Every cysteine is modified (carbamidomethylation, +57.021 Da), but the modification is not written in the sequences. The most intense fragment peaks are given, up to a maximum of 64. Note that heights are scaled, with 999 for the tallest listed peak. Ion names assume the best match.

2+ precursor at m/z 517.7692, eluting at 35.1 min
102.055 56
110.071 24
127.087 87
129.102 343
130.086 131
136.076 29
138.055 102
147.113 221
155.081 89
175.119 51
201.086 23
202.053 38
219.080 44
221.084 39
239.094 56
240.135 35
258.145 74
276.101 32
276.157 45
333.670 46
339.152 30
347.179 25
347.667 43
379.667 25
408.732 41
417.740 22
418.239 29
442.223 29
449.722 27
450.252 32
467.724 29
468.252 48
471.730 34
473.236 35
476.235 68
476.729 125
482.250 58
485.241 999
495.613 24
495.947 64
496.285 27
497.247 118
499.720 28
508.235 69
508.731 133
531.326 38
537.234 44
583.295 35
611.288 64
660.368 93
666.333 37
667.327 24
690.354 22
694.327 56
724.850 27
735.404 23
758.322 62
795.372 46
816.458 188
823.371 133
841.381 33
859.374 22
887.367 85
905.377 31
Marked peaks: y1 at 175.119 | y3 at 418.239 | y4 at 531.326 | y5 at 660.368 | y7 at 816.458 | y7++ at 408.732 | y8++ at 482.250 | b2 at 219.080 | b3 at 276.101 | y8-CH4SO++ at 450.252 | b2-CH4SO at 155.081 | imm(E) at 102.055
Peptide candidates: {"AM(ox)GVELKDR": "fairly high, 90%"}
Chemical formula: C42H75N13O15S; Calculated monoisotopic mass: 1033.5226 Da; Cleavages seen: 7 of 8; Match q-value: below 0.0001; Observed mass: 1033.524 Da

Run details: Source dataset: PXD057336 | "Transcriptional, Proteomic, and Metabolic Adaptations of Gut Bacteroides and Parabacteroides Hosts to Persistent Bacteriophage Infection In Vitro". The study asks how gut Bacteroides and Parabacteroides hosts adapt to persistent phage infection (crAss-like and other phages), allowing phage and host to coexist. Four phage-host pairs were serially co-cultured with phage, or without phage as controls, for 5 days in FAB medium, with 4 biological replicates each. Cell pellets and culture supernatants were collected at mid-log phase on day 5 for proteomics. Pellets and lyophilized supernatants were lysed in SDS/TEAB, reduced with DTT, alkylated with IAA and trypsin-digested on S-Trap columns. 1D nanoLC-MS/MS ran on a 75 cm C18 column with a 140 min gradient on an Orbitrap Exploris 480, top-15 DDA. enzyme=trypsin. The spectra come from Orbitrap Exploris 480, and fragmentation was by HCD.